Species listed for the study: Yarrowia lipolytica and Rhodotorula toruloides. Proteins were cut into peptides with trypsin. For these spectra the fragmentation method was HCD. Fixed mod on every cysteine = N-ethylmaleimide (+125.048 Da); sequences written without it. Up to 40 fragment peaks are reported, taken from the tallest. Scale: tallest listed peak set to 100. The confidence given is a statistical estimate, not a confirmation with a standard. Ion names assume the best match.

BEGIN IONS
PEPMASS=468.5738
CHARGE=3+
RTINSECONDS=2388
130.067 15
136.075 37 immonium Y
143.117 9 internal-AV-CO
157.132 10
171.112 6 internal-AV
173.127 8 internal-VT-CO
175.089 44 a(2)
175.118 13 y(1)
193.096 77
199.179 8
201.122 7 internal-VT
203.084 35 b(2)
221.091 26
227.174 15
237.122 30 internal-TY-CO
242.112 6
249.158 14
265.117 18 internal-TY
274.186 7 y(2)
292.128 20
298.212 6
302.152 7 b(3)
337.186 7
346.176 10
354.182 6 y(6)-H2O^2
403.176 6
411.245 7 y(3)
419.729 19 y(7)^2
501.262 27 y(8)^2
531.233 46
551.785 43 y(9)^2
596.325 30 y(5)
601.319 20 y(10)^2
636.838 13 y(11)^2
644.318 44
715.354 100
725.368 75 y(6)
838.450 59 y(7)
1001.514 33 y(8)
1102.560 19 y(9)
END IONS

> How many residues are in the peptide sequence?
12 amino acid residues.

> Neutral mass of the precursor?
1402.700 Da, found by subtracting 1.00728 from the m/z and multiplying the difference by 3.

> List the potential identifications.
MAVTYIEQGHVR
Probability correct: 99%